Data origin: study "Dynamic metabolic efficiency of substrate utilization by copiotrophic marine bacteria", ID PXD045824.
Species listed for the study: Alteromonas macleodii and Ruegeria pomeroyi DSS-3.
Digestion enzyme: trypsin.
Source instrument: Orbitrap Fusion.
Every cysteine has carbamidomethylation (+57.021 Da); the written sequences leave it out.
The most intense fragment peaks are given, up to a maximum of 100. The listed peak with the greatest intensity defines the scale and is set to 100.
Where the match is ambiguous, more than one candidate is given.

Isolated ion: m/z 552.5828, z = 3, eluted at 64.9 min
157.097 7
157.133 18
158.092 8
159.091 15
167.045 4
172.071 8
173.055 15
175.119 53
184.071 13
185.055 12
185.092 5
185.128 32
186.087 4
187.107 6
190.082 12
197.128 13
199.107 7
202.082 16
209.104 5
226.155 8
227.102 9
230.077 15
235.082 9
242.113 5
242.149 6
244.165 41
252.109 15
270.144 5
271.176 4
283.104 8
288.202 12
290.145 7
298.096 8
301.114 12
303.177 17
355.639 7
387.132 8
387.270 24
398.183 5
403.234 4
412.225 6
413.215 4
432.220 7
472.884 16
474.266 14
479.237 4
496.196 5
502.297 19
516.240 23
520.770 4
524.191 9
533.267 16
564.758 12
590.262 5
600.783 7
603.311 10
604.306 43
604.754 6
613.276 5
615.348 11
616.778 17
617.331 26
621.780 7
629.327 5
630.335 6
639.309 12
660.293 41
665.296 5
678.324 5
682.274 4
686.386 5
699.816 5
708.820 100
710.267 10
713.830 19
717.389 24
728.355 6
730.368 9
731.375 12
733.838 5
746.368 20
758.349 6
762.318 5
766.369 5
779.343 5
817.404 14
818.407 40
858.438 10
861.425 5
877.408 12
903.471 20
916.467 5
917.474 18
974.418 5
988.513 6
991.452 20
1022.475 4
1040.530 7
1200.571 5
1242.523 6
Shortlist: {"DGQINHNMEDDVIR": "90%"}
Formula: C66H106N22O26S
Backbone bonds with an ion: 12 of 13
Organism: Ruegeria pomeroyi
Peak labels: y1 = 175.119, y2 = 288.202, y3 = 387.270, y4 = 502.297, y5 = 617.331, y6 = 746.368, y7 = 877.408, y8 = 991.452, y9(2+) = 564.758, y10(2+) = 621.780, y11(2+) = 678.324, b2 = 173.055, b3 = 301.114, b6 = 665.296, b7 = 779.343, y1-NH3 = 158.092, y2-NH3 = 271.176, y6-H2O = 728.355, y8-NH3 = 974.418, y12-NH3(2+) = 733.838, b3-H2O = 283.104, b7-NH3 = 762.318, int(GQIN) = 413.215, int(INHN) = 479.237